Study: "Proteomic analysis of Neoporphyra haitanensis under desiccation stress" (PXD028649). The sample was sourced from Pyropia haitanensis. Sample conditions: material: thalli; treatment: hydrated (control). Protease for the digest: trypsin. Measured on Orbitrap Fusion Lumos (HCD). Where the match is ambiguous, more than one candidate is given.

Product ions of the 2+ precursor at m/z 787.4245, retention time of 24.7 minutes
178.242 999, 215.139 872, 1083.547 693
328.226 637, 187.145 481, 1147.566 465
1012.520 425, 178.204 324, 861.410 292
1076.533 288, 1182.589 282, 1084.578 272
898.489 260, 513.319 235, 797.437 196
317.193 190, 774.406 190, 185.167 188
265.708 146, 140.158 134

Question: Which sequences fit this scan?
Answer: TLLVANTSNM(ox)PVAAR
Certainty: high

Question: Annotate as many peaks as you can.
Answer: 187.145 (a2), 215.139 (b2), 317.193 (y3), 328.226 (b3), 513.319 (y5), 774.406 (y7), 797.437 (y8-CH4SO), 861.410 (y8), 898.489 (y9-CH4SO), 1012.520 (y10-CH4SO), 1076.533 (y10), 1147.566 (y11)

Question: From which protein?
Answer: Uncharacterized protein (I4F81_012465, A0ACC3CI98, Pyropia yezoensis), residues 304 to 318.

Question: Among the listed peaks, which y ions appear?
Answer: y3, y5, y7, y8, y10 and y11.